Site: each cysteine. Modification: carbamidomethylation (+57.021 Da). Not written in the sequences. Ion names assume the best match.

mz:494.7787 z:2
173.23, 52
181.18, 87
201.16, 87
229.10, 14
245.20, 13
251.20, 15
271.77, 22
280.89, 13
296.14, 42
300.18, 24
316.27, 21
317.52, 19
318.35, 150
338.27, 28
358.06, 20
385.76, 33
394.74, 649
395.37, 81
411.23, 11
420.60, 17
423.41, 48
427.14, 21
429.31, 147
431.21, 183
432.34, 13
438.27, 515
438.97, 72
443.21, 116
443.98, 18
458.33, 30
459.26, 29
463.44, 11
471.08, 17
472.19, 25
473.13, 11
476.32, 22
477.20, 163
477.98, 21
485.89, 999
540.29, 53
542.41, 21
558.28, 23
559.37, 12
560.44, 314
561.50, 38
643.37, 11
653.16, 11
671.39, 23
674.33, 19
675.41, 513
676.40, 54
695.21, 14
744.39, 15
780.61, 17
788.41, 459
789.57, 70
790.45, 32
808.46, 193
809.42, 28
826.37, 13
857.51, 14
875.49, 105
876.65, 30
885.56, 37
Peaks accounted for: y(1) +R[+6.0201] at 181.18 | y(2) +H at 318.35 | y(3) +L at 431.21 | y(4) +E at 560.44 | y(5) +D at 675.41 | y(5)++ at 338.27 | y(6) +L at 788.41 | y(6)++ at 394.74 | y(7) +S at 875.49 | y(7)++ at 438.27 | b(2) +LS at 201.16 | b(4) +LD at 429.31 | b(5) +E at 558.28 | b(6) +L at 671.39 | b(7) +H at 808.46 | y(2)-H2O at 300.18 | y(4)-H2O at 542.41 | b(3)-H2O at 296.14 | b(5)-H2O at 540.29 | a(2) at 173.23 | prec-H2O++ at 485.89 | y(3) isotope at 432.34 | b(5) isotope at 559.37 | y(4) isotope at 561.50 | y(5) isotope at 676.40 | y(6) isotope at 789.57 | b(7) isotope at 809.42 | y(7) isotope at 876.65
Candidates:
1. LSLDELHR[+6.0201] (prob. 0.99)
Mods: a heavy SILAC label on R8
Molecular formula: C36[13C]6H71N13O14
Share of listed intensity explained: 82%
Bond coverage: 7 of 7
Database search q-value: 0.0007
Source protein: Sodium/potassium-transporting ATPase subunit alpha-1 (Atp1a1, Q8VDN2)
Organism: Mus musculus
Precursor neutral mass: 987.543 Da

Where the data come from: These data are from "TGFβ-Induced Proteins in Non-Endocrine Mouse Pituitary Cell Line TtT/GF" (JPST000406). Species sampled: Mus musculus. Sample conditions: strain: TtT/GF; material: cultured cells; silac mix: vehicle (light) and SB431542 TGFβ receptor I inhibitor (heavy); fraction: fraction 9. The digest was prepared with trypsin. Mass spectrometer: LTQ Orbitrap. Low-resolution MS/MS; allow 0.5 m/z on fragment masses.